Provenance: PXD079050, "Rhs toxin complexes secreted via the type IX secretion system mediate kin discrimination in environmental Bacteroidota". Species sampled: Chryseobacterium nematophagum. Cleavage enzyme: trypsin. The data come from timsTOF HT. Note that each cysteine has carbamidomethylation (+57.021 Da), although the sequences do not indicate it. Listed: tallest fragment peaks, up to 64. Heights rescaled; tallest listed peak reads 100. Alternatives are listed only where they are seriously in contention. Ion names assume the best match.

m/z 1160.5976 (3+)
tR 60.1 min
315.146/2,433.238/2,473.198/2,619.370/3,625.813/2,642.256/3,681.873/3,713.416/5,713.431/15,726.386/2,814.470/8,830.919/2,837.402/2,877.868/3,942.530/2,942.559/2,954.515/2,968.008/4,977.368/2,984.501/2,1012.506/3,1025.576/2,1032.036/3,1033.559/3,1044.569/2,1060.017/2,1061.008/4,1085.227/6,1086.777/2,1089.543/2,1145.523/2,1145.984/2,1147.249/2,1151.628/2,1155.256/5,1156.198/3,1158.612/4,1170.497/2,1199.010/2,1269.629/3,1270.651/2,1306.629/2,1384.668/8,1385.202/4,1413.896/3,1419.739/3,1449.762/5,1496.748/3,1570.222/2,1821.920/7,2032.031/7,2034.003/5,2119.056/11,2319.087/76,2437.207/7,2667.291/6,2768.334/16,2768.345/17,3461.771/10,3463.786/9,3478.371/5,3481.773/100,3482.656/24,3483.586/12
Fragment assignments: y6 (713.416); y7 (814.470); y8 (942.530); y17 (2032.031); y18 (2119.056); y18(2+) (1060.017); b16 (1821.920); b17(2+) (968.008); b18(2+) (1032.036); b19(2+) (1089.543); b21 (2437.207); b22(2+) (1269.629); y9-18 (1025.576)
Peptide matches: {"INATKDILTDYLSPEFIQDMQTQTPEQIVK": "90%"}
Calculated monoisotopic mass: 3478.7542 Da; Mass error: +4.8 ppm; Explained intensity: 14%; Bonds covered: 10 of 29; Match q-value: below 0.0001; From protein: MACPF domain-containing protein (D1632_02700, A0A3M7LDU7); Protein positions: 164-193; Species: Chryseobacterium nematophagum; Measured neutral mass: 3478.771 Da